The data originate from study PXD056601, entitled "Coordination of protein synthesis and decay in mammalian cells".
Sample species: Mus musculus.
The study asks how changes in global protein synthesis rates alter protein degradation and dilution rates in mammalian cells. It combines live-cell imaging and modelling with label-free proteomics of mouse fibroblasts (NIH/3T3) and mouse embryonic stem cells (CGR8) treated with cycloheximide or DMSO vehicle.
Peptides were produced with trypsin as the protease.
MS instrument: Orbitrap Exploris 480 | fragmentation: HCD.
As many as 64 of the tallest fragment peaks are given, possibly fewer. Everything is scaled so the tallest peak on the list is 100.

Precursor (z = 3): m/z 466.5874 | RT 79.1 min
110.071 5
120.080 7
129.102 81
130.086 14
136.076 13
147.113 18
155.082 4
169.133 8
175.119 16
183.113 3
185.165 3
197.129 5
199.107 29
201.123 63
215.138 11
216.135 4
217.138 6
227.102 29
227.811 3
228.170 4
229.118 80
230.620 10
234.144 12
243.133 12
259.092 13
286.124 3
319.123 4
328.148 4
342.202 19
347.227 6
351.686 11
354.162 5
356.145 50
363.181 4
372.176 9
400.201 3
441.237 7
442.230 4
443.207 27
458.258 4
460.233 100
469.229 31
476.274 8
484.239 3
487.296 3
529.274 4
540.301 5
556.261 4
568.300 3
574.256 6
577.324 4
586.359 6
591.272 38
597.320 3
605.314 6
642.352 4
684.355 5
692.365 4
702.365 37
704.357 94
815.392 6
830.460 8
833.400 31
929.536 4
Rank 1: PEELVKPEELSK
Confidence: high, 99%
Runners-up: -
Theoretical neutral mass: 1396.7450 Da
Explained intensity: 41%
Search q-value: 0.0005
Source protein: Pre-mRNA-processing factor 19 (Prpf19, Q99KP6)
Position in protein: 195-206
Organism: Mus musculus
Observed mass: 1396.740 Da
Termini: one end was not made by the enzyme
Order not fixed by the main ion series: P1-E2
Annotated peaks: 129.102 (y1-H2O) | 356.145 (b3) | 702.365 (y6) | 469.229 (b4) | 199.107 (a2) | 227.102 (b2) | 342.202 (internal-ELV) | 147.113 (y1) | 130.086 (y1-NH3) | 234.144 (y2) | 351.686 (y6²⁺) | 372.176 (internal-EEL) | 830.460 (y7) | 476.274 (y4) | 441.237 (a4) | 605.314 (y5) | 347.227 (y3) | 540.301 (a5) | 684.355 (y6-H2O) | 354.162 (internal-EEL-H2O) | 458.258 (y4-H2O) | 577.324 (y10-H2O²⁺) | 556.261 (internal-PEELS) | 929.536 (y8) | 216.135 (y2-H2O) | 328.148 (a3) | 568.300 (b5) | 484.239 (internal-KPEE)